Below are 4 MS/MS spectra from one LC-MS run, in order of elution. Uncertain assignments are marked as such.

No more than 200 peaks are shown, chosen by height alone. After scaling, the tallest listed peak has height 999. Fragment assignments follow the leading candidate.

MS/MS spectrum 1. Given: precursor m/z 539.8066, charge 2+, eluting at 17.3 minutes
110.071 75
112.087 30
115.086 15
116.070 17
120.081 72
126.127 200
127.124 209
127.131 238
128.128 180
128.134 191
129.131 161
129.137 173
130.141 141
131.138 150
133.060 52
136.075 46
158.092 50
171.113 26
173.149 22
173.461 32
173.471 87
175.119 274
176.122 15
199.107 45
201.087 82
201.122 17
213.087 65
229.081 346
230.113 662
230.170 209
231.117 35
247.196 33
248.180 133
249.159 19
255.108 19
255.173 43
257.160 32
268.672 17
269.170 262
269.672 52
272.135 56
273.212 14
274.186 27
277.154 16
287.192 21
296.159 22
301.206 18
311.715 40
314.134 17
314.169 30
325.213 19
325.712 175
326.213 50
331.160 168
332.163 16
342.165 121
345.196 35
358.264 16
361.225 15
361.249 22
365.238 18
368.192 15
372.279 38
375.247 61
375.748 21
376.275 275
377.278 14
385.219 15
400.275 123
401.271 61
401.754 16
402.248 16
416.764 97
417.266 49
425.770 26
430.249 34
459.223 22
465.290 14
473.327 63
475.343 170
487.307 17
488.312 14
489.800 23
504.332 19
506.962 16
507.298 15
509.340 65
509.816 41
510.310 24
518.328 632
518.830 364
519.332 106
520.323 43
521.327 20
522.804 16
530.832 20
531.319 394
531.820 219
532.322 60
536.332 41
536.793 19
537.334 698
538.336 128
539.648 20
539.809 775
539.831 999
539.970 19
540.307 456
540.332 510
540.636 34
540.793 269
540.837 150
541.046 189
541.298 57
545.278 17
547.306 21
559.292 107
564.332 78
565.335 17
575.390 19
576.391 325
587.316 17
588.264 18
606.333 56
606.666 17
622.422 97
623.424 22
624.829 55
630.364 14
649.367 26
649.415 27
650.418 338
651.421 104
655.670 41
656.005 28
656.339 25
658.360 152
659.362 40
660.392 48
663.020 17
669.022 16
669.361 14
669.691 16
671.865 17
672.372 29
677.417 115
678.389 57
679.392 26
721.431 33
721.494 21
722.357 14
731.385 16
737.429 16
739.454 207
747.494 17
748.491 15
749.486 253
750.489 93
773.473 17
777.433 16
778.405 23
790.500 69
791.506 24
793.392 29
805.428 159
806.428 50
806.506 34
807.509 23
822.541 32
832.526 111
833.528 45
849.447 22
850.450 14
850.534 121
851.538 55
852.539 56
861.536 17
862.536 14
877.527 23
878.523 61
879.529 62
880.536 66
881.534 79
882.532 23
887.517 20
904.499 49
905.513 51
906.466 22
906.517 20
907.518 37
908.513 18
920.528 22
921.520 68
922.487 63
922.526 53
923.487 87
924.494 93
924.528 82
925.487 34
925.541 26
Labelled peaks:
ion	m/z
y1+ +R	175.119
y2+ +V	274.186
y4+ +VF	520.323
y5+ +E	649.367
y6+ +E	778.405
b1+ +(+229.16)-A	301.206
b2+ +E	430.249
b3+ +E	559.292
b4+ +V	658.360
b5+ +F	805.428
b6+ +V	904.499
y1-NH3+	158.092
y2-NH3+	257.160
a1+	273.212
a4+	630.364
a5+	777.433
prec++	539.809
imm. R-NH3	112.087
imm. F	120.081
cleaved tag	230.170
tag reporter	126.127
tag reporter	127.124
tag reporter	127.131
tag reporter	128.128
tag reporter	128.134
tag reporter	129.131
tag reporter	129.137
tag reporter	130.141
tag reporter	131.138
y1+ isotope	176.122
y4+ isotope	521.327
prec++ isotope	540.307
b4+ isotope	659.362
b5+ isotope	806.428
ID: (+229.16)-AEEVFVR - probable, 90%

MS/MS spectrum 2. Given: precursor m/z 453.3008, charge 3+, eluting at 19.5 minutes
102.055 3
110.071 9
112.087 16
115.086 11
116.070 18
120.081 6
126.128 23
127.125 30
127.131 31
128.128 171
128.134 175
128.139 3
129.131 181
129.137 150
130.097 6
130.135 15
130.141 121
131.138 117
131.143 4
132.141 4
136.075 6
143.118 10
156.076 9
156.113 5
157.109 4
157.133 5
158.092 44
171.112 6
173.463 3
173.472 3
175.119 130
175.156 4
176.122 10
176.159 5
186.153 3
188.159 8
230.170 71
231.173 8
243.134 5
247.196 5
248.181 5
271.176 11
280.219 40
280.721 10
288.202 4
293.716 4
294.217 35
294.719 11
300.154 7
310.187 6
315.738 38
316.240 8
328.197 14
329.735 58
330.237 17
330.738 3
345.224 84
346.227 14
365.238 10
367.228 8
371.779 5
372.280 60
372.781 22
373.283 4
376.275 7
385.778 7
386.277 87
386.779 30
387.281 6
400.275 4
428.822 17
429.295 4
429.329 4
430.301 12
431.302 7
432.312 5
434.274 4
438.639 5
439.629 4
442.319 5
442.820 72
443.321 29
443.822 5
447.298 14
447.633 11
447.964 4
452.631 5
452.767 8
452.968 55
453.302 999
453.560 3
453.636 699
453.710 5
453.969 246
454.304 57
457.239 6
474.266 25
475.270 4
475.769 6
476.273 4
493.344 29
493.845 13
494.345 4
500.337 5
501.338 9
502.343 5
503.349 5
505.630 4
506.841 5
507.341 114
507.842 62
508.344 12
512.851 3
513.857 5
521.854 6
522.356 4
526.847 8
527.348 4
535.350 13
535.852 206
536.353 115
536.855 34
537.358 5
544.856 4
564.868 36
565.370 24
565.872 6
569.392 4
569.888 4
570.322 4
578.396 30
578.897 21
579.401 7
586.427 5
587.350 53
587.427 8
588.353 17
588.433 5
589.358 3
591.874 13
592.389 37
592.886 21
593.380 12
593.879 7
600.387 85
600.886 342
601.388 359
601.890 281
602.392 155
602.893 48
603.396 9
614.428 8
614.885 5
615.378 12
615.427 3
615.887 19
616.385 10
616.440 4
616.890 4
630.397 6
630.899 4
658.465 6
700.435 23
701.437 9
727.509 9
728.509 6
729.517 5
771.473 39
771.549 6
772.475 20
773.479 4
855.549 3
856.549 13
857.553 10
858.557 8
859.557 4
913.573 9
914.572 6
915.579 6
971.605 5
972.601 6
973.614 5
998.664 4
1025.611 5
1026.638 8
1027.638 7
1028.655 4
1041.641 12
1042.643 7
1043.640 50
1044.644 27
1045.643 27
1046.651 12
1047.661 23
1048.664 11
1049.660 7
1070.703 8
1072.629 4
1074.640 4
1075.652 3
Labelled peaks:
ion	m/z
y1+ +R	175.119
y2+ +L	288.202
y3+ +G	345.224
y4+ +E	474.266
y5+ +L	587.350
y6+ +I	700.435
y7+ +A	771.473
b1+ +(+229.16)-K(+229.16)	587.427
b1++	294.217
b2+ +A	658.465
b2++	329.735
b3+ +I	771.549
b3++	386.277
b4++ +L	442.820
b5++ +E	507.341
b6+ +G	1070.703
b6++	535.852
b7++ +L	592.389
y1-H2O+	157.109
y1-NH3+	158.092
y2-NH3+	271.176
y3-NH3+	328.197
y4-NH3+	457.239
y5-NH3+	570.322
b6-H2O++	526.847
prec-H2O+++	447.298
prec+++	453.302
internal-LEG	300.154
imm. E	102.055
imm. R-NH3	112.087
cleaved tag	230.170
tag reporter	126.128
tag reporter	127.125
tag reporter	127.131
tag reporter	128.128
tag reporter	128.134
tag reporter	128.139
tag reporter	129.131
tag reporter	129.137
tag reporter	130.135
tag reporter	130.141
tag reporter	131.138
tag reporter	131.143
tag reporter isotope	132.141
y1+ isotope	176.122
cleaved tag isotope	231.173
b1++ isotope	294.719
b2++ isotope	330.237
b2++ 2nd isotope	330.738
y3+ isotope	346.227
b3++ isotope	386.779
b3++ 2nd isotope	387.281
b4++ isotope	443.321
b4++ 2nd isotope	443.822
prec-H2O+++ isotope	447.633
prec-H2O+++ 2nd isotope	447.964
prec+++ isotope	453.636
prec+++ 2nd isotope	453.969
prec+++ 3rd isotope	454.304
y4+ isotope	475.270
b5++ isotope	507.842
b5++ 2nd isotope	508.344
b6-H2O++ isotope	527.348
b6++ isotope	536.353
b6++ 2nd isotope	536.855
b6++ 3rd isotope	537.358
y5+ isotope	588.353
b1+ isotope	588.433
y5+ 2nd isotope	589.358
b7++ isotope	592.886
y6+ isotope	701.437
y7+ isotope	772.475
y7+ 2nd isotope	773.479
ID: (+229.16)-K(+229.16)AILEGLR - secure, 99%

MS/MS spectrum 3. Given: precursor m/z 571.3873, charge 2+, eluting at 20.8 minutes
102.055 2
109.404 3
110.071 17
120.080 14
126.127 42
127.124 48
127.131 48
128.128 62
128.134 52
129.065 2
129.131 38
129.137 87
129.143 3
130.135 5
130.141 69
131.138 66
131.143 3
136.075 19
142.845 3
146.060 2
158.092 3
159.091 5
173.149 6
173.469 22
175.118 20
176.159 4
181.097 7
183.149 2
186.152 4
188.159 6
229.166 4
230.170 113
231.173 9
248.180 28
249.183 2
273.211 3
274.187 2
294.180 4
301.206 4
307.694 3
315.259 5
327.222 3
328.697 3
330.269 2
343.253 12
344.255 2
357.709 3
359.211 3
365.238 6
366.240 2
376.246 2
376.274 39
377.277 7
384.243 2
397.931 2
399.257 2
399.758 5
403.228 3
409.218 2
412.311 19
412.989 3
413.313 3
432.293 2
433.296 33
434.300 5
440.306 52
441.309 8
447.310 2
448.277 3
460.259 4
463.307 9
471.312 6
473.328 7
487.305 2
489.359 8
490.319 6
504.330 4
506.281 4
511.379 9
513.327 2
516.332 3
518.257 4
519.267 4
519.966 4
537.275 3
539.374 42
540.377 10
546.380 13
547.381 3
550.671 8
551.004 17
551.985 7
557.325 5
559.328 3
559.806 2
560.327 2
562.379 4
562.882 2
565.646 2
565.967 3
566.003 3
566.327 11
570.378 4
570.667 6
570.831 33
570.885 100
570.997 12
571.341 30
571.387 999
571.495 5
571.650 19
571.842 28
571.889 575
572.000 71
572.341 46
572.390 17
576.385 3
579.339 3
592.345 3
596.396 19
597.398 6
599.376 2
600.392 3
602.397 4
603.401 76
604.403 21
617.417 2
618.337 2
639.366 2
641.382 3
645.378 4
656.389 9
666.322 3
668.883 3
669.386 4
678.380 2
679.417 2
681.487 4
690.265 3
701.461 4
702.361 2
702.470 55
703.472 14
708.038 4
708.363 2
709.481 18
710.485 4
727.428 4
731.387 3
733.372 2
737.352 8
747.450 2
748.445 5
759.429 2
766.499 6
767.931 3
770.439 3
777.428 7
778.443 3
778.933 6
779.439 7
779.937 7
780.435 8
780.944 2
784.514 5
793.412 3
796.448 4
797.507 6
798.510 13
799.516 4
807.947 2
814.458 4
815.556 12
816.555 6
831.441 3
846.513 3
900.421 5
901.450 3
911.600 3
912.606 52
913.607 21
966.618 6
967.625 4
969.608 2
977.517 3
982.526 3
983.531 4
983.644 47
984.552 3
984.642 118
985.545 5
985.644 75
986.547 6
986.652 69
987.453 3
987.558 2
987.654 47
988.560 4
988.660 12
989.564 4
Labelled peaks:
ion	m/z
y1+ +K(+229.16)	376.274
y2+ +G	433.296
y3+ +I	546.380
y4+ +G	603.401
y5+ +V	702.470
y6+ +I	815.556
b1+ +(+229.16)-P	327.222
b2+ +I	440.306
b3+ +V	539.374
b4+ +G	596.396
b5+ +I	709.481
b6+ +G	766.499
a2+	412.311
a3+	511.379
a5+	681.487
prec-H2O++	562.379
prec++	571.387
cleaved tag	230.170
tag reporter	126.127
tag reporter	127.124
tag reporter	127.131
tag reporter	128.128
tag reporter	128.134
tag reporter	129.131
tag reporter	129.137
tag reporter	129.143
tag reporter	130.135
tag reporter	130.141
tag reporter	131.138
tag reporter	131.143
cleaved tag isotope	231.173
y1+ isotope	377.277
a2+ isotope	413.313
y2+ isotope	434.300
b2+ isotope	441.309
b3+ isotope	540.377
y3+ isotope	547.381
prec-H2O++ isotope	562.882
b4+ isotope	597.398
y4+ isotope	604.403
y5+ isotope	703.472
b5+ isotope	710.485
y6+ isotope	816.555
ID: (+229.16)-PIVGIGK(+229.16) - favoured, 80%

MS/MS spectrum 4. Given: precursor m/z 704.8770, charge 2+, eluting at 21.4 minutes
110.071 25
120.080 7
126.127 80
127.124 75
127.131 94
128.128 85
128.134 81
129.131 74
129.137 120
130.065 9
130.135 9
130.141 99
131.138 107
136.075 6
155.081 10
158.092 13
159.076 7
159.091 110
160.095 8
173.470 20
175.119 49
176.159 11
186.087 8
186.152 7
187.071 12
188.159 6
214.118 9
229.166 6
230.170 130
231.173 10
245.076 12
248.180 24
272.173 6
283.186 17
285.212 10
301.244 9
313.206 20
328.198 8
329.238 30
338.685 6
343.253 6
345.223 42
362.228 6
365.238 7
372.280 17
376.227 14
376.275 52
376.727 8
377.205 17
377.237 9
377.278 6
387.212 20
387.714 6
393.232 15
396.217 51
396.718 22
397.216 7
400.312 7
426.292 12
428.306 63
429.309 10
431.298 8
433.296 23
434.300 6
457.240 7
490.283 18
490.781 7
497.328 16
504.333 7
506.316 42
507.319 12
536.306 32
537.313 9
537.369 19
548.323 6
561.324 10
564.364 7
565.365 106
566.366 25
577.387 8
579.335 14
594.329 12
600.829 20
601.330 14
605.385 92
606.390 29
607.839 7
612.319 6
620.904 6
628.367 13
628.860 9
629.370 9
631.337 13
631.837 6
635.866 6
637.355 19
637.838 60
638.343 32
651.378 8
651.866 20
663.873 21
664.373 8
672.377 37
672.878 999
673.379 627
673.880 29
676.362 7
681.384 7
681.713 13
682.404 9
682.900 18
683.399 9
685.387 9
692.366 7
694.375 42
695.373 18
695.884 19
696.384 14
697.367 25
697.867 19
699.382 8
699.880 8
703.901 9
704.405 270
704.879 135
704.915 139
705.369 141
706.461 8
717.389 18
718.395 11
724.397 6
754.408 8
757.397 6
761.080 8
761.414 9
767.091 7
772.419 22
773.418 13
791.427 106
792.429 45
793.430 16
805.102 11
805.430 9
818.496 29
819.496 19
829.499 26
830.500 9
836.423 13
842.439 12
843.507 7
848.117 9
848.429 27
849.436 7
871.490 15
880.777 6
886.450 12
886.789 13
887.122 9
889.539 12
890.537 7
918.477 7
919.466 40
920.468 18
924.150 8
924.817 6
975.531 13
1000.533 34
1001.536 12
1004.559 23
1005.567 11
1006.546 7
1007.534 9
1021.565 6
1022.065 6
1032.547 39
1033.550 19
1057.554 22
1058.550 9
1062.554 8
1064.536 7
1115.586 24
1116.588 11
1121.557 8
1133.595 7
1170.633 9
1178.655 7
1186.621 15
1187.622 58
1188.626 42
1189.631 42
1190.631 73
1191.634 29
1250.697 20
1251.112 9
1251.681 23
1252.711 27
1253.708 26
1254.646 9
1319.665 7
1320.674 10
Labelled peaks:
ion	m/z
y1+ +R	175.119
y3+ +GL	345.223
y7+	717.389
y8+ +M	848.429
y9+ +A	919.466
y10+ +L	1032.547
b1+ +(+229.16)-M(+15.99)	377.205
b2+ +L	490.283
b3+ +A	561.324
b4+ +M	692.366
b6+ +GS	836.423
b8+ +VE	1064.536
b9+ +G	1121.557
y1-NH3+	158.092
y3-NH3+	328.198
y4-NH3+	457.240
y7-H2O+	699.382
b2-CH4SO+	426.292
b3-CH4SO+	497.328
b4-CH4SO+	628.367
b5-CH4SO+	685.387
b6-CH4SO+	772.419
b7-CH4SO+	871.490
b8-CH4SO+	1000.533
b9-CH4SO+	1057.554
b10-CH4SO+	1170.633
a4+	664.373
prec-CH4SO++	672.878
prec++	704.879
cleaved tag	230.170
tag reporter	126.127
tag reporter	127.124
tag reporter	127.131
tag reporter	128.128
tag reporter	128.134
tag reporter	129.131
tag reporter	129.137
tag reporter	130.135
tag reporter	130.141
tag reporter	131.138
cleaved tag isotope	231.173
b4-CH4SO+ isotope	629.370
prec-CH4SO++ isotope	673.379
prec-CH4SO++ 2nd isotope	673.880
y7+ isotope	718.395
b6-CH4SO+ isotope	773.418
y8+ isotope	849.436
y9+ isotope	920.468
b8-CH4SO+ isotope	1001.536
y10+ isotope	1033.550
b9-CH4SO+ isotope	1058.550
ID: (+229.16)-M(+15.99)LAMGSVEGLR - probable, 90%

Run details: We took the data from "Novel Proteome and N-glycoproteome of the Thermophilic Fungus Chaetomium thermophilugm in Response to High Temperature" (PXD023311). The sample was prepared from Thermochaetoides thermophila. Sample conditions: strain: CGMCC 3.17990; material: mycelium; medium: CCM medium; time: 3 days growth; temperature: 30, 50 and 55 °C mixed in one TMT set; fraction: 10. Cleaved with trypsin. Fragmentation by HCD; spectra measured on Q Exactive Plus.